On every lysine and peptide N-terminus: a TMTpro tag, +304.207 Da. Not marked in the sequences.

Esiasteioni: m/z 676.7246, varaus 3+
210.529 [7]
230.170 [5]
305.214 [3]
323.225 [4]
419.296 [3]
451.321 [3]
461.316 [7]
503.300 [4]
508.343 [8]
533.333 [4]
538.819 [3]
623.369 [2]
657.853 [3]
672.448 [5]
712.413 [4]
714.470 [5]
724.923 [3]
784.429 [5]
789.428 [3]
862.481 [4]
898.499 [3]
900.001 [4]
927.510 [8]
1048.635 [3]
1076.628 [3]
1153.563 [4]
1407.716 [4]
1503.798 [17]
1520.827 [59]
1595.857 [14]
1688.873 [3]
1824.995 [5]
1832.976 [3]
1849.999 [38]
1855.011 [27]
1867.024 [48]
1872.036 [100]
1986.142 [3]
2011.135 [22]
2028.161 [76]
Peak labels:
305.21 → intact tag
451.32 → y1
461.32 → b1
503.30 → b6-NH3^2
508.34 → y2
538.82 → b7-NH3^2
623.37 → y3
657.85 → y10^2
714.47 → b3
784.43 → y12^2
789.43 → b12^2
1076.63 → b7-NH3
1503.80 → b11-NH3
1520.83 → b11
2028.16 → prec
Suggested sequence: RPRPPNAPSQDGK
Probability: 0.90
Modified residues: only the fixed ones | Formula: C75[13C]14H148N24[15N]4O25 | Intensity explained: 38% | Bonds covered: 5 of 12 | Source protein: Y-box-binding protein 3 (YBX3, P16989) | Location: 338-350 | Taxon: Homo sapiens

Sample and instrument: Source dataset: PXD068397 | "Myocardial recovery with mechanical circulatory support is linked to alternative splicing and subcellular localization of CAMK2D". Derived from Homo sapiens. The proteins had been digested by trypsin. Recorded on Q Exactive HF-X. The software merged each recognised isotope cluster into one peak at charge 1.